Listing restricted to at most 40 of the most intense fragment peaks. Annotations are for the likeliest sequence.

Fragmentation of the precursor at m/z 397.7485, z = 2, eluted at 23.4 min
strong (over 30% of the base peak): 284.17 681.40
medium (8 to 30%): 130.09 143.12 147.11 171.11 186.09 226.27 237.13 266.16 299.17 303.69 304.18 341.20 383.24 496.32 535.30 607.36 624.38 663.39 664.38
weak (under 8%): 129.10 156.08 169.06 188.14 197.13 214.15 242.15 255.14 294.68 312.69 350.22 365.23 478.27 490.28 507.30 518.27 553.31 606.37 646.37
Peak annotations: 147.11 [y1] | 284.17 [y2] | 383.24 [y3] | 496.32 [y4] | 624.38 [y5] | 312.69 [y5++] | 681.40 [y6] | 341.20 [y6++] | 171.11 [b2] | 299.17 [b3] | 129.10 [y1-H2O] | 130.09 [y1-NH3] | 266.16 [y2-H2O] | 365.23 [y3-H2O] | 607.36 [y5-NH3] | 304.18 [y5-NH3++] | 664.38 [y6-NH3] | 143.12 [a2] | 186.09 [int(GQ)] | 214.15 [int(QI-CO)] | 237.13 [int(VH)] | 242.15 [int(QI)] | 350.22 [int(IVH)] | 478.27 [int(QIVH)]
Candidates: {"LGQIVHK": "99%"}
Mods: none; Mass error: +1.8 ppm; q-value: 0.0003; Residues the ladder does not order: none

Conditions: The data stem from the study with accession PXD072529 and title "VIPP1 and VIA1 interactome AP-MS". Species in the dataset: Synechocystis sp. PCC 6803 and Chlamydomonas reinhardtii. Sample details: extract: co-immunoprecipitation eluate, in-gel trypsin digest. Protein cleavage by trypsin. Dissociation method: HCD.